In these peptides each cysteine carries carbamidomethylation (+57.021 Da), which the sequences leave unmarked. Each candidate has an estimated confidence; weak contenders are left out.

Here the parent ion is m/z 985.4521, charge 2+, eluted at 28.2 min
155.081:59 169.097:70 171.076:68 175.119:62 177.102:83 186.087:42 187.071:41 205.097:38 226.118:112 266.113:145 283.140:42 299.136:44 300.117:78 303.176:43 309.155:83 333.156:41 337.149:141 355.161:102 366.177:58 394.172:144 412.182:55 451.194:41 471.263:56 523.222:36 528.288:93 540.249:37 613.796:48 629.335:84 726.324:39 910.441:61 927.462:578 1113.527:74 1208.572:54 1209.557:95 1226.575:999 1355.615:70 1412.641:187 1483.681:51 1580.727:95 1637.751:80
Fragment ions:
- y1 +R, 175.119
- y3 +GA, 303.176
- y5 +PA, 471.263
- y6 +G, 528.288
- y7 +T, 629.335
- y10 +P(ox)GQ, 927.462
- y12 +GE, 1113.527
- y13 +P(ox), 1226.575
- y13++, 613.796
- y14 +E, 1355.615
- y15 +G, 1412.641
- y16 +A, 1483.681
- y17 +P, 1580.727
- y18 +G, 1637.751
- b2 +GF, 205.097
- b3 +Q, 333.156
- y10-NH3, 910.441
- y13-H2O, 1208.572
- y13-NH3, 1209.557
- b8-H2O, 726.324
- a2, 177.102
- int GP, 155.081
- int PA, 169.097
- int P(ox)G, 171.076
- int QG, 186.087
- int GE, 187.071
- int GPA, 226.118
- int QGP, 283.140
- int P(ox)GQ, 299.136
- int GEP(ox), 300.117
- int PAGE, 355.161
Candidates, best first:
  GFQGPAGEP(ox)GEP(ox)GQTGPAGAR 75%
  anything else 25%

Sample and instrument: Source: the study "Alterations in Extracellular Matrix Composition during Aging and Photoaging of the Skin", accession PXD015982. The proteins were cleaved with trypsin. Data were collected on LTQ Orbitrap Velos.